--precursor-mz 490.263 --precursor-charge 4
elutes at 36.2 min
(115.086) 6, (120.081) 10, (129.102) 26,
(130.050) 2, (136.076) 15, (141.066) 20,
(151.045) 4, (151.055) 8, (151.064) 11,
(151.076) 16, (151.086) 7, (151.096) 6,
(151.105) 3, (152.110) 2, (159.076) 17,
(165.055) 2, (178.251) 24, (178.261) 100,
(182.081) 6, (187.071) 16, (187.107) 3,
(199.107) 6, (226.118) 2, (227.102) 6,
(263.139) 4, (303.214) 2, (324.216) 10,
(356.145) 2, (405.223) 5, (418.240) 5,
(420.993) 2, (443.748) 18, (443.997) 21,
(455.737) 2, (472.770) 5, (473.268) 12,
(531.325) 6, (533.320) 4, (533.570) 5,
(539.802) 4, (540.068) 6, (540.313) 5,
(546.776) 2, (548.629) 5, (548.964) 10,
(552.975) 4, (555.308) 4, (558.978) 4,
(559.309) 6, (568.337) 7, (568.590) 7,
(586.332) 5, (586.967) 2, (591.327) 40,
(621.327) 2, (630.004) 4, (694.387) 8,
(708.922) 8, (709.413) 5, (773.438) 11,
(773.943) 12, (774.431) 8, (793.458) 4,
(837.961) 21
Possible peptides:
#1 ADPEEIRPKEVYLDRK	very high, 99%
Modifications: none; Molecular formula: C86H140N24O28; Calculated mass: 1957.0269 Da; Intensity explained: 40%; Cleavages seen: 9 of 15; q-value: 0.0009; Protein's organism: Homo sapiens; Measured neutral mass: 1957.023 Da; Order not shown by the fragments: A1-D2, I6-E10, R15-K16
Peaks accounted for: y1-H2O = 129.102, Imm-Y = 136.076, y2++ = 152.110, a2 = 159.076, b2 = 187.071, y2 = 303.214, internal-PEE = 356.145, y3 = 418.240, y14++++ = 443.748, y14++++ isotope = 443.997, y4 = 531.325, y13+++ = 558.978, y13+++ isotope = 559.309, y14+++ = 591.327, y5 = 694.387, y11++ = 708.922, y12++ = 773.438, y12++ isotope = 773.943, y6 = 793.458, y13++ = 837.961

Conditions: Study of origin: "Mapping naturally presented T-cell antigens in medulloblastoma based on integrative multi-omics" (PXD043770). Source organism: Homo sapiens. The sample: material: brain tumor tissue; clinical group: medulloblastoma; extract: HLA class II immunoprecipitation (Tü39 and L243). No digest: the peptides were measured without adding a protease. Mass spectrometer: Orbitrap Fusion Lumos. Fragmentation method: HCD.